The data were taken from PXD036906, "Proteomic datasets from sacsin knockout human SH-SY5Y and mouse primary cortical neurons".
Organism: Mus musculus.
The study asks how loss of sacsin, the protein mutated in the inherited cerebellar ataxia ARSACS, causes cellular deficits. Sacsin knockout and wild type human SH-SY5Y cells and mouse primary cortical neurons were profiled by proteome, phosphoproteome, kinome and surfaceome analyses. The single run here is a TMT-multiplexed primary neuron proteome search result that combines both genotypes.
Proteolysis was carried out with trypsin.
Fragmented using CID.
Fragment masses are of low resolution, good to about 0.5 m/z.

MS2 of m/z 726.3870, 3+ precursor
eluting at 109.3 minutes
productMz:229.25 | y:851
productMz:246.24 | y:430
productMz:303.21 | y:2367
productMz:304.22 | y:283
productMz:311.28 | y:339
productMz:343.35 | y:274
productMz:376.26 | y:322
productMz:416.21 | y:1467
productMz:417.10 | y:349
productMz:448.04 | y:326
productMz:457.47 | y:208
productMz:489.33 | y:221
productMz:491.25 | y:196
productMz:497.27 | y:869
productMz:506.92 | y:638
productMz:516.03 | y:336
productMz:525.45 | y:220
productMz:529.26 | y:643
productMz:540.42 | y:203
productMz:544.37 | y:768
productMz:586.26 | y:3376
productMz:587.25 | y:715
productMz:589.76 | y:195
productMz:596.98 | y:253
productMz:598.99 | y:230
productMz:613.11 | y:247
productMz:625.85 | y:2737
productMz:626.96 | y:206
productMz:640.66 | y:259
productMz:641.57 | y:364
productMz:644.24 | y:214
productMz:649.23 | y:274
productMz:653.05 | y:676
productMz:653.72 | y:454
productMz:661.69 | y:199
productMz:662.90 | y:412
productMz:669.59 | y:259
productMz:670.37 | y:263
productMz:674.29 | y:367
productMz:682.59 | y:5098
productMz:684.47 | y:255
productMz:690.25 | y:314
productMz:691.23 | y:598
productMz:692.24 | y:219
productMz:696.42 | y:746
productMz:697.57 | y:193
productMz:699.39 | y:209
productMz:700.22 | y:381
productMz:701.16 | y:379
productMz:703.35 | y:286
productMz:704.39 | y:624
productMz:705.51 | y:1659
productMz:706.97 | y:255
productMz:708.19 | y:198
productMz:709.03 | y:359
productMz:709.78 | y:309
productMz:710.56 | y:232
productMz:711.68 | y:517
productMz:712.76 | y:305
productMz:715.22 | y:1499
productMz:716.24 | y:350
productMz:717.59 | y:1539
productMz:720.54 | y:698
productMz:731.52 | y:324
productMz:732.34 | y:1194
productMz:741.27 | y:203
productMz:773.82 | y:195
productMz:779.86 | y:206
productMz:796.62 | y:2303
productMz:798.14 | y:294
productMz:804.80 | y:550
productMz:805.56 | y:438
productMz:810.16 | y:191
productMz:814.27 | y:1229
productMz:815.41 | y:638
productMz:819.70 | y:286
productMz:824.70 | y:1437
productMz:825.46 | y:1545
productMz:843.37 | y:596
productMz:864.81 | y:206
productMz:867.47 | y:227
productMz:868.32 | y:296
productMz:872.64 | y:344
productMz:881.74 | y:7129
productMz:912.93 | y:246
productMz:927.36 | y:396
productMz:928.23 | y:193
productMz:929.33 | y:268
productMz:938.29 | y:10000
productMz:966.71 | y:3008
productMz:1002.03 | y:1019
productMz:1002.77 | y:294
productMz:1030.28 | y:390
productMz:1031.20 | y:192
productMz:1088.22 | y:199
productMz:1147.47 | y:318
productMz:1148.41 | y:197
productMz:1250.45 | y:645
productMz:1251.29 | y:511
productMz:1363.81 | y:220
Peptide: [+229.1629]-LPDDC[+57.0215]TVGYIVEGLLGAR (99%)
Modifications: a TMT 6/10/11-plex tag on the N-terminus and carbamidomethylation on C5 | Elemental formula: C93[13C]4H158N23[15N]O30S | Calculated mass: 2176.1401 Da | Bond coverage: 11 of 17 | Source protein: Beta-1,3-N-acetylglucosaminyltransferase radical fringe (Rfng, O09009) | Residues: 235-252 | Organism: Mus musculus | Order taken from the database: L1-D4, C5-V7, G8-Y9
Assigned peaks: {"y3": 303.21, "y4": 416.21, "y5": 529.26, "y6": 586.26, "y7": 715.22, "y8": 814.27, "y9": 927.36, "y11": 1147.47, "b4": 670.37, "b7": 1030.28, "b9": 1250.45, "b9++": 625.85, "b10++": 682.59, "b11++": 732.34, "b12++": 796.62, "b13++": 824.70, "b14++": 881.74, "b15++": 938.29, "b16++": 966.71, "b17++": 1002.03, "y4 isotope": 417.10, "y6 isotope": 587.25, "y7 isotope": 716.24, "y8 isotope": 815.41, "y9 isotope": 928.23, "b7 isotope": 1031.20, "y11 isotope": 1148.41, "b9 isotope": 1251.29}